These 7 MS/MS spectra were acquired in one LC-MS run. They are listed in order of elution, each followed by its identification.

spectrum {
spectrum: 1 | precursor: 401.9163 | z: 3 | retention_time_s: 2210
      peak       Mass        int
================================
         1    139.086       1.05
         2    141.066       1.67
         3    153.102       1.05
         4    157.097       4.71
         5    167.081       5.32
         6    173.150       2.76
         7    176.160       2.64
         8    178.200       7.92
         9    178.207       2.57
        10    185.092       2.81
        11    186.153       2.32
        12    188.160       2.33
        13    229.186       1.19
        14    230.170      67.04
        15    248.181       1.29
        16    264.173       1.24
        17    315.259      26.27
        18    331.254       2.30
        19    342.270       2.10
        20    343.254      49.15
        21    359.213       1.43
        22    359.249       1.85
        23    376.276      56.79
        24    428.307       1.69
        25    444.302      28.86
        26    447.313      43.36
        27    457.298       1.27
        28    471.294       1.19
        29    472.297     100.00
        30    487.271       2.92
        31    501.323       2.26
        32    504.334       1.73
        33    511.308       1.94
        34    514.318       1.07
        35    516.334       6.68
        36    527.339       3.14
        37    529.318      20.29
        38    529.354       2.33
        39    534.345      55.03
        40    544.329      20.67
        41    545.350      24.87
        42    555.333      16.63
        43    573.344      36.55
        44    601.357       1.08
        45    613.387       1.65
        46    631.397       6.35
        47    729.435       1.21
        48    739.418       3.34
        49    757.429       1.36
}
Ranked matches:
1. [TMT6plex]-LETPSAK[TMT6plex]: almost certain, 99%
Cleavages seen: 6 of 6
Protein: Long-chain specific acyl-CoA dehydrogenase, mitochondrial (Acadl, P51174)
Organism: Mus musculus
Observed mass: 1202.727 Da
Peak labels: {"internal PS-CO": 157.097, "internal PS-H2O": 167.081, "internal PS": 185.092, "cleaved tag": 230.170, "a1": 315.259, "b1": 343.254, "y1-NH3": 359.249, "y1": 376.276, "a2": 444.302, "y2": 447.313, "b2": 472.297, "y3-H2O": 516.334, "y3": 534.345, "a3": 545.350, "b3-H2O": 555.333, "b3": 573.344, "y4-H2O": 613.387, "y4": 631.397, "a5": 729.435, "b5-H2O": 739.418, "b5": 757.429}

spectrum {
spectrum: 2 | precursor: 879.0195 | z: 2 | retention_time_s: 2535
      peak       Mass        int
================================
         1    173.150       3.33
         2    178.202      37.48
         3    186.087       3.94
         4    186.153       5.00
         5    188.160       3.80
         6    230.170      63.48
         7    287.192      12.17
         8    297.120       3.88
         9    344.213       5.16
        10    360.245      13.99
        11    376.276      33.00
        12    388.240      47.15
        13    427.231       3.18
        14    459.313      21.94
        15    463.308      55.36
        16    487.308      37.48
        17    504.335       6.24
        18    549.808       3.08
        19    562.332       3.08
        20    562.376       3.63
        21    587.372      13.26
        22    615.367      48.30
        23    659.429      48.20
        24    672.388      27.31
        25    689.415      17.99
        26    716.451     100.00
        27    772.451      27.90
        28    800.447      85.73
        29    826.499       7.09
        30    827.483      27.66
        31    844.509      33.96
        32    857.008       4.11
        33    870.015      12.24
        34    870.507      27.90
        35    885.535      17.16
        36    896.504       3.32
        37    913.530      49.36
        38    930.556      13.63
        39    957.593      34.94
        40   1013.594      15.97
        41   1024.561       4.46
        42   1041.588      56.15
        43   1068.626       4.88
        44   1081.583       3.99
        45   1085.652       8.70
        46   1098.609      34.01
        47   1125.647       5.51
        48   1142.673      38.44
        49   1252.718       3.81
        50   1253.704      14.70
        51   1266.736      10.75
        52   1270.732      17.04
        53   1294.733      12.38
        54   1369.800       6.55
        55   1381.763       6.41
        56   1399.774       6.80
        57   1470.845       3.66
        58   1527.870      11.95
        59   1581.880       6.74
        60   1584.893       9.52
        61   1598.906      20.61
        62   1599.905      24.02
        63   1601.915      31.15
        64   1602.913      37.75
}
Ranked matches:
1. [TMT6plex]-GTVQGQLQGPVSK[TMT6plex]: almost certain, 99%
Cleavages seen: 12 of 12
Protein: Acylphosphatase-1 (Acyp1, P56376)
Organism: Mus musculus
Observed mass: 1756.024 Da
Peak labels: {"internal QG": 186.087, "cleaved tag": 230.170, "b1": 287.192, "a2": 360.245, "y1": 376.276, "b2": 388.240, "internal QGQL": 427.231, "a3": 459.313, "y2": 463.308, "b3": 487.308, "y3": 562.376, "a4": 587.372, "b4": 615.367, "y4": 659.429, "b5": 672.388, "y5": 716.451, "a6": 772.451, "b6": 800.447, "y6-H2O": 826.499, "y6-NH3": 827.483, "y6": 844.509, "prec-H2O^2": 870.015, "prec-NH3^2": 870.507, "a7": 885.535, "b7-NH3": 896.504, "b7": 913.530, "y7": 957.593, "a8": 1013.594, "b8-NH3": 1024.561, "b8": 1041.588, "y8-NH3": 1068.626, "b9-NH3": 1081.583, "y8": 1085.652, "b9": 1098.609, "y9-NH3": 1125.647, "y9": 1142.673, "y10-H2O": 1252.718, "y10-NH3": 1253.704, "a11": 1266.736, "y10": 1270.732, "b11": 1294.733, "y11": 1369.800, "b12": 1381.763, "y12": 1470.845}

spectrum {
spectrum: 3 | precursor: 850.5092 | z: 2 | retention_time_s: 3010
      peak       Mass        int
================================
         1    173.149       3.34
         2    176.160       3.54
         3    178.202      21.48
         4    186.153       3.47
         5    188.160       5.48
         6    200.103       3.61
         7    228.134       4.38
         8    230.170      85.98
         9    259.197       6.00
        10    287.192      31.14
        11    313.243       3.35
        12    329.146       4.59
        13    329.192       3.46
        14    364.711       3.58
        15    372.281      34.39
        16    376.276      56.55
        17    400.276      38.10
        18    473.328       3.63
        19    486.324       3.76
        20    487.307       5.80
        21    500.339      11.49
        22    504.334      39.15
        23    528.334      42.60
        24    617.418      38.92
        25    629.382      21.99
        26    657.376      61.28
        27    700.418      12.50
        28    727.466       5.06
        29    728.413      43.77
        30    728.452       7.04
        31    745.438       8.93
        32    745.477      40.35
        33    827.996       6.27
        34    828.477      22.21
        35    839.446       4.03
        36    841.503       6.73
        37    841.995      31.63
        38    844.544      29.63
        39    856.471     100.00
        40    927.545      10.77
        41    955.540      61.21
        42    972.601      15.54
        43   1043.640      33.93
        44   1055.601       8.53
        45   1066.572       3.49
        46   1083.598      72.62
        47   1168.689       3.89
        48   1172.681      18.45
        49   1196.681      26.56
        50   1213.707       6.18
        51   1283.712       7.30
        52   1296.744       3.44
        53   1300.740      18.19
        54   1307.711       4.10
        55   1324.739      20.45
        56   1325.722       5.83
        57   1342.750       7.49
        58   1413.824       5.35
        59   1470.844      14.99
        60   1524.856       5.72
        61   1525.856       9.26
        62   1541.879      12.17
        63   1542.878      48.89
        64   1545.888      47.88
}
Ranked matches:
1. [TMT6plex]-GIQEAQVQLQK[TMT6plex]: almost certain, 99%
Cleavages seen: 10 of 10
Protein: Pyridoxal-dependent decarboxylase domain-containing protein 1 (Pdxdc1, Q99K01)
Organism: Mus musculus
Observed mass: 1699.004 Da
Peak labels: {"internal AQ": 200.103, "internal QV": 228.134, "cleaved tag": 230.170, "a1": 259.197, "b1": 287.192, "internal QEA": 329.146, "a2": 372.281, "y1": 376.276, "b2": 400.276, "y2-H2O": 486.324, "y2-NH3": 487.307, "a3": 500.339, "y2": 504.334, "b3": 528.334, "y3": 617.418, "a4": 629.382, "b4": 657.376, "a5": 700.418, "y4-H2O": 727.466, "b5": 728.413, "y4-NH3": 728.452, "y4": 745.477, "a6": 828.477, "b6-NH3": 839.446, "prec-H2O^2": 841.503, "prec-NH3^2": 841.995, "y5": 844.544, "b6": 856.471, "a7": 927.545, "b7": 955.540, "y6": 972.601, "y7": 1043.640, "a8": 1055.601, "b8-NH3": 1066.572, "b8": 1083.598, "a9": 1168.689, "y8": 1172.681, "b9": 1196.681, "y9-NH3": 1283.712, "a10": 1296.744, "y9": 1300.740, "b10-NH3": 1307.711, "b10": 1324.739, "y10": 1413.824}

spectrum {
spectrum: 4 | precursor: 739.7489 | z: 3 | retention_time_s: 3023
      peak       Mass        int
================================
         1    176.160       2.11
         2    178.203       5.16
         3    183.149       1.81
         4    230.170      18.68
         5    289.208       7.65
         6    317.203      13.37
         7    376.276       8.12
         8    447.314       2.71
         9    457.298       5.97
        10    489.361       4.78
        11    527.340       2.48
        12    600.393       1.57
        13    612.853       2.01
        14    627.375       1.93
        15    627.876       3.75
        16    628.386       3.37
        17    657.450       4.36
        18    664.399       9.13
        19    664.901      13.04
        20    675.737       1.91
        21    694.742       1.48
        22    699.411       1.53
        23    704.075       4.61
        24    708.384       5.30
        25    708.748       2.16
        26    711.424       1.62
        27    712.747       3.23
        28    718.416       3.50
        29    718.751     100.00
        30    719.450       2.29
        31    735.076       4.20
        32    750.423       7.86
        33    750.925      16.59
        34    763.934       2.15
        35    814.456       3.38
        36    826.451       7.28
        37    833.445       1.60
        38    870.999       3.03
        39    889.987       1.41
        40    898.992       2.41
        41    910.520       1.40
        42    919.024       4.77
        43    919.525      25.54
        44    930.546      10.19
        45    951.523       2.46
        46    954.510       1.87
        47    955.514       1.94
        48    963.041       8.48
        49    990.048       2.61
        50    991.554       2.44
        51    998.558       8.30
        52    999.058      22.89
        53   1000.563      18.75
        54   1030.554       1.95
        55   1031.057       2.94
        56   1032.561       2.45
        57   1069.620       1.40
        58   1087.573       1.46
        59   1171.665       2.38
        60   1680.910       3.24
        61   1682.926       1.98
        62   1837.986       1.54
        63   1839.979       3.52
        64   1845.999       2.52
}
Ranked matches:
1. [TMT6plex]-SPLTM[Oxidation]DQIRPNTELK[TMT6plex]: almost certain, 99%
Cleavages seen: 8 of 14
Protein: Ubiquitin conjugation factor E4 A (Ube4a, E9Q735)
Organism: Mus musculus
Observed mass: 2216.225 Da
Peak labels: {"cleaved tag": 230.170, "a1": 289.208, "b1": 317.203, "y1": 376.276, "y2": 489.361, "b3": 527.340, "y3-H2O": 600.393, "b4": 628.386, "y9^2": 664.399, "y9^2 iso1": 664.901, "b5-CH4SO": 711.424, "prec-CH4SO^3": 718.416, "y4": 719.450, "b6-CH4SO": 826.451, "y6": 930.546, "b7-CH4SO": 954.510, "b7-CH4SO iso1": 955.514, "y7-NH3": 1069.620}

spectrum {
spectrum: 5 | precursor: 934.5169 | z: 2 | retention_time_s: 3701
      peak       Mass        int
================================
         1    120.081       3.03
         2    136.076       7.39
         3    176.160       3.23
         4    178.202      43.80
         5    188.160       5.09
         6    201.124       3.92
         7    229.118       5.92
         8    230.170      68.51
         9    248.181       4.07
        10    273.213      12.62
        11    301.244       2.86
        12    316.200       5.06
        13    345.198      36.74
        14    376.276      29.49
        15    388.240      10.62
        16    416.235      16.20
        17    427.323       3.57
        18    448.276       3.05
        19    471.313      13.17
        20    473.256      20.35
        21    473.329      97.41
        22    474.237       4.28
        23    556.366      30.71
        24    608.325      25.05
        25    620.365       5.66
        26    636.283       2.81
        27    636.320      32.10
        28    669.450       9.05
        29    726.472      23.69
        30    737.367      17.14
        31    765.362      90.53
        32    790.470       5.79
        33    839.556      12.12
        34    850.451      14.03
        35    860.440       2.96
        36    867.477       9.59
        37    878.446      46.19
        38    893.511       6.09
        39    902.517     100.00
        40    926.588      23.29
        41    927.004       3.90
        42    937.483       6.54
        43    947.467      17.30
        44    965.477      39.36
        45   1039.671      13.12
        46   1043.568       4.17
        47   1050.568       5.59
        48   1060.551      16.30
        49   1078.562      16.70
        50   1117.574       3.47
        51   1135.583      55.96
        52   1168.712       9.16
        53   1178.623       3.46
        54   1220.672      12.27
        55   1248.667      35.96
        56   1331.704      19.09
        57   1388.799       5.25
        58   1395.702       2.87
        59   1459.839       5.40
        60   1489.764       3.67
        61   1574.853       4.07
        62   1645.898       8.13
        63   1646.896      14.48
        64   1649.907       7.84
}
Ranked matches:
1. [TMT6plex]-DAGYEISLGLM[Oxidation]PK[TMT6plex]: almost certain, 99%
Cleavages seen: 12 of 12
Protein: Alpha-aminoadipic semialdehyde synthase, mitochondrial (Aass, Q99K67)
Organism: Mus musculus
Observed mass: 1867.019 Da
Peak labels: {"immonium Y": 136.076, "internal IS": 201.124, "cleaved tag": 230.170, "b1": 345.198, "y1": 376.276, "a2": 388.240, "b2": 416.235, "b3": 473.256, "y2": 473.329, "y3-CH4SO": 556.366, "a4": 608.325, "y3": 620.365, "b4": 636.320, "y4-CH4SO": 669.450, "y5-CH4SO": 726.472, "a5": 737.367, "b5": 765.362, "y5": 790.470, "y6-CH4SO": 839.556, "a6": 850.451, "b6-H2O": 860.440, "b6": 878.446, "prec-CH4SO^2": 902.517, "y7-CH4SO": 926.588, "a7": 937.483, "b7-H2O": 947.467, "b7": 965.477, "y8-CH4SO": 1039.671, "a8": 1050.568, "b8-H2O": 1060.551, "b8": 1078.562, "b9-H2O": 1117.574, "b9": 1135.583, "y9-CH4SO": 1168.712, "a10": 1220.672, "b10": 1248.667, "b11-CH4SO": 1331.704, "y11-CH4SO": 1388.799, "b11": 1395.702, "y12-CH4SO": 1459.839}

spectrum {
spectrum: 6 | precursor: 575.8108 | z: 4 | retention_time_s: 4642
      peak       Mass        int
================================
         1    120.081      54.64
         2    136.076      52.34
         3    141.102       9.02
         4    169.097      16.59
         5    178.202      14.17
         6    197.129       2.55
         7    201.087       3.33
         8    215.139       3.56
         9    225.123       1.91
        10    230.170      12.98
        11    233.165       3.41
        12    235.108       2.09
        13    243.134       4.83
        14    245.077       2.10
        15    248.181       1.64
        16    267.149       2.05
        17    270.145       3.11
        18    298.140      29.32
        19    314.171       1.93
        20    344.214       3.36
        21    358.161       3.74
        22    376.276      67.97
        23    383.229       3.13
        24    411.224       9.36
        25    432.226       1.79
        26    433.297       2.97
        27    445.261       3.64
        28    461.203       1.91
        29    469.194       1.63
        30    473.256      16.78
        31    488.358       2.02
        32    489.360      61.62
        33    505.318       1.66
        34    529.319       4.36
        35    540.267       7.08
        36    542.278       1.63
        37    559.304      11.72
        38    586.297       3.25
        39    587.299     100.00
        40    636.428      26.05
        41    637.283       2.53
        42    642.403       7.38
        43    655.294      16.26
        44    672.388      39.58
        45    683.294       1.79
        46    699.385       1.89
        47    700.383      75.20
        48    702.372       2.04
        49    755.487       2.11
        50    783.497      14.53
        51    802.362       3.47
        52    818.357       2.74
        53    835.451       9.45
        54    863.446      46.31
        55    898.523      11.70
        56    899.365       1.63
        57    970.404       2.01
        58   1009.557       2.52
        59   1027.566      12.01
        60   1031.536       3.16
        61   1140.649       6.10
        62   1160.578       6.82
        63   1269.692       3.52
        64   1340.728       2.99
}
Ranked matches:
1. [TMT6plex]-GGENIYPAELEDFFLK[TMT6plex]: almost certain, 99%
Cleavages seen: 14 of 15
Protein: Medium-chain acyl-CoA ligase ACSF2, mitochondrial (Acsf2, Q8VCW8)
Organism: Mus musculus
Observed mass: 2299.214 Da
Peak labels: {"immonium F": 120.081, "immonium Y": 136.076, "internal PA-CO": 141.102, "internal PA": 169.097, "internal AE": 201.087, "internal EL-CO": 215.139, "internal EL-H2O": 225.123, "cleaved tag": 230.170, "internal EL": 243.134, "internal ED": 245.077, "internal PAE": 298.140, "internal AEL": 314.171, "b2": 344.214, "internal LED": 358.161, "y1": 376.276, "internal PAEL": 411.224, "a3": 445.261, "internal YPAE": 461.203, "b3": 473.256, "y2": 489.360, "internal PAELE": 540.267, "a4": 559.304, "b4": 587.299, "y3": 636.428, "internal PAELED": 655.294, "a5": 672.388, "b5": 700.383, "y4": 783.497, "a6": 835.451, "b6": 863.446, "y5": 898.523, "y6-H2O": 1009.557, "y6": 1027.566, "b8": 1031.536, "y7": 1140.649, "b9": 1160.578, "y8": 1269.692, "y9": 1340.728}

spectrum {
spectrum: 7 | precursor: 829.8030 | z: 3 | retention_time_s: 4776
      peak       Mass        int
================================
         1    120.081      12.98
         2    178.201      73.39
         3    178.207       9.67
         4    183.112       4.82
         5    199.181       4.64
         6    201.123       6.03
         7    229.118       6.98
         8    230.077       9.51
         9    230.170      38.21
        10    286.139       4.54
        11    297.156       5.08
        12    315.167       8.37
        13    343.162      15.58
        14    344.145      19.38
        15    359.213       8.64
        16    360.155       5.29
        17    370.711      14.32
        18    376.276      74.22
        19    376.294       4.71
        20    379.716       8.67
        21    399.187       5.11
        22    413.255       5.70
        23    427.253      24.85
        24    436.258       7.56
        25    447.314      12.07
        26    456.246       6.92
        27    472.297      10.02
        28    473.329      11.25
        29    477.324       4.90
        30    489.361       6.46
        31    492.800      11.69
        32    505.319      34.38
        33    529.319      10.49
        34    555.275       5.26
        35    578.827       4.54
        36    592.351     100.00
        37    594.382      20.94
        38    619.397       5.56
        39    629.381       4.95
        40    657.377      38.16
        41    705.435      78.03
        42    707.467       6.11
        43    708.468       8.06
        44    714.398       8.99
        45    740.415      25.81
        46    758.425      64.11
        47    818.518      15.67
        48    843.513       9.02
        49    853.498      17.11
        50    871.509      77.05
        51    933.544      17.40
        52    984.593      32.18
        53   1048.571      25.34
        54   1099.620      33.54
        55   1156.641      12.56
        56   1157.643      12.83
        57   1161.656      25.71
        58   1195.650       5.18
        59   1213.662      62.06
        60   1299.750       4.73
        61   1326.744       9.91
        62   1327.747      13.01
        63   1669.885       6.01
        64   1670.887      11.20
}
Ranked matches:
1. [TMT6plex]-ELGQTLIDGGILDDIISEK[TMT6plex]: almost certain, 99%
Cleavages seen: 18 of 18
Protein: Utrophin (Utrn, E9Q6R7)
Organism: Mus musculus
Observed mass: 2486.387 Da
Peak labels: {"internal IS-H2O": 183.112, "internal IS": 201.123, "internal ID": 229.118, "internal DGG": 230.077, "cleaved tag": 230.170, "internal IDG": 286.139, "internal IDGG": 343.162, "internal LDD": 344.145, "b1": 359.213, "y1": 376.276, "b2": 472.297, "y2": 505.319, "b3": 529.319, "y3": 592.351, "a4": 629.381, "b4": 657.377, "y4": 705.435, "b5-H2O": 740.415, "b5": 758.425, "y5": 818.518, "a6": 843.513, "b6-H2O": 853.498, "b6": 871.509, "y6": 933.544, "b7": 984.593, "y7": 1048.571, "b8": 1099.620, "b9": 1156.641, "b9 iso1": 1157.643, "y8": 1161.656, "b10-H2O": 1195.650, "b10": 1213.662, "b11": 1326.744, "b11 iso1": 1327.747, "b14": 1669.885, "b14 iso1": 1670.887}

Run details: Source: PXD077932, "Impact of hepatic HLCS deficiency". Organism of origin: Mus musculus. Liver lysed in 8 M urea/TEAB, digested with LysC and trypsin, TMT 10-plex labelled, basic pH reverse-phase fractionation into 24 fractions, each run 2 h on Easy nLC 1200 with Orbitrap Fusion Lumos, HCD MS2. Conditions of this sample: run type: fraction series; material: liver; genotype: Hlcs floxed; time: 24 h fasted; tmt mix: eGFP-injected control and iCre-injected Hlcs liver knockout; fraction: 4. The sample was digested using trypsin. Which instrument and fragmentation? Orbitrap Fusion Lumos and HCD.